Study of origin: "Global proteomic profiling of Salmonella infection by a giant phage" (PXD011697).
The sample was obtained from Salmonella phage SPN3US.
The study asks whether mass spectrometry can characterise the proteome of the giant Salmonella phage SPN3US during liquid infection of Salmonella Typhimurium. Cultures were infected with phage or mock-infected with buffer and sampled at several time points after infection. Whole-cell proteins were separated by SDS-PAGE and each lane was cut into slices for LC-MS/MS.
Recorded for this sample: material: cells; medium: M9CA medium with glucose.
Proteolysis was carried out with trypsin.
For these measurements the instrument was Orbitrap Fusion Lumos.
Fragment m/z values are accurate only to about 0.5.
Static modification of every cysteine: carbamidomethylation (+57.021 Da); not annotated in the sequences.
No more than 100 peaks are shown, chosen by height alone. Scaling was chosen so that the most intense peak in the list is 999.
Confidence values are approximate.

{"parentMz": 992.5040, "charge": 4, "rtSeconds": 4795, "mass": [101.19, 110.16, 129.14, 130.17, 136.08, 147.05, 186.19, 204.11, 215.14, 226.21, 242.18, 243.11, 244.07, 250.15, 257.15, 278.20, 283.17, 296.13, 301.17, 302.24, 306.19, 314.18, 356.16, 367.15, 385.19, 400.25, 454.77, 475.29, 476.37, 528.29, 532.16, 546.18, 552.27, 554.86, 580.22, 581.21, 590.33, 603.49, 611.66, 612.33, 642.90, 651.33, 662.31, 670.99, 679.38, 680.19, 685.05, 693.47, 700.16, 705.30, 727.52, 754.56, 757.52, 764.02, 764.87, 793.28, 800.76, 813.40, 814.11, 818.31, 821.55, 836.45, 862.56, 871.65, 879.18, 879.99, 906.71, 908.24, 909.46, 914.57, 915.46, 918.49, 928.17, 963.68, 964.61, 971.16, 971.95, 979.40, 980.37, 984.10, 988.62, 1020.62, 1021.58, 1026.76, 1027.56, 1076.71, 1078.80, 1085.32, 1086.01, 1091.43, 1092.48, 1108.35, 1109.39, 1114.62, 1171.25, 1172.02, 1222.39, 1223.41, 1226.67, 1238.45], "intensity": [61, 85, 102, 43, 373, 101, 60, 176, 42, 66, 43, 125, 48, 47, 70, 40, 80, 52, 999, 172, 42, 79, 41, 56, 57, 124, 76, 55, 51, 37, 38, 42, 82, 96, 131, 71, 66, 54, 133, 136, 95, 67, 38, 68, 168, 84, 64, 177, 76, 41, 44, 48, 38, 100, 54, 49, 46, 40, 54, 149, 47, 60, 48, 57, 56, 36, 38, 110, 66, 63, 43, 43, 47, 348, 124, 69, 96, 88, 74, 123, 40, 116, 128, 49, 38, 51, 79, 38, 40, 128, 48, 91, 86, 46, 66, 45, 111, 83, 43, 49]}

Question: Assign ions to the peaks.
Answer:
147.05,y1
204.11,y2
301.17,y3
400.25,y4
528.29,y5
963.68,y19²⁺
642.90,y19³⁺
1171.25,y23²⁺
257.15,b3
580.22,b5
679.38,b6
793.28,b7
908.24,b8
979.40,b9
1108.35,b10
554.86,b10²⁺
611.66,b11²⁺
693.47,b12²⁺
283.17,y3-H2O
1091.43,b10-NH3
552.27,a5
1021.58,b18²⁺ or y20²⁺
110.16,immonium H
136.08,immonium Y
680.19,b6+i
1092.48,b10-NH3+i

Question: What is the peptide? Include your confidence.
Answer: AGQWHVNDAENYLQNADDPAHIALRPSAISLAQVPGK
How sure: confident
Alternative assignments: none found

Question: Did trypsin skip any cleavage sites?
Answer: No.